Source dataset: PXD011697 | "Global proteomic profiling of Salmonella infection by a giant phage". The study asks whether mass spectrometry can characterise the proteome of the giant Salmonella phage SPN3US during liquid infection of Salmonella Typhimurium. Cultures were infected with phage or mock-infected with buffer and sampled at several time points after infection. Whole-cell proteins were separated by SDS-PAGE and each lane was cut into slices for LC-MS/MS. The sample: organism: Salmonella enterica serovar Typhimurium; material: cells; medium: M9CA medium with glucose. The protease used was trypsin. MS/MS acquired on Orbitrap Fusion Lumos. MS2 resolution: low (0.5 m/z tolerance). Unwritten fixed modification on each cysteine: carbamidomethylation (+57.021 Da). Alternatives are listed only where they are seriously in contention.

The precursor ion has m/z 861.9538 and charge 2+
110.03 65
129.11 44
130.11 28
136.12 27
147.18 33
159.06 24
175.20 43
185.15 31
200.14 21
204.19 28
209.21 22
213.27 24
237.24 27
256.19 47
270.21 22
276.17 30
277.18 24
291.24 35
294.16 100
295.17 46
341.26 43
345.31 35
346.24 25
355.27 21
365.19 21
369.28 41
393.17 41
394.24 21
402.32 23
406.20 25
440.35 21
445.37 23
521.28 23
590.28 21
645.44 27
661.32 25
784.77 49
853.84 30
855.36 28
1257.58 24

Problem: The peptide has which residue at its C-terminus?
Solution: K, lysine.

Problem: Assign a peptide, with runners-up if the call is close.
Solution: GVHVQEADLLAALDSGK
Posterior probability: 0.99

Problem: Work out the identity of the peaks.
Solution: 110.03 (immonium H); 129.11 (a2); 147.18 (y1); 204.19 (y2); 276.17 (b3-18); 291.24 (y3); 294.16 (b3); 365.19 (a4); 393.17 (b4); 406.20 (y4); 521.28 (b5); 590.28 (y6); 661.32 (y7)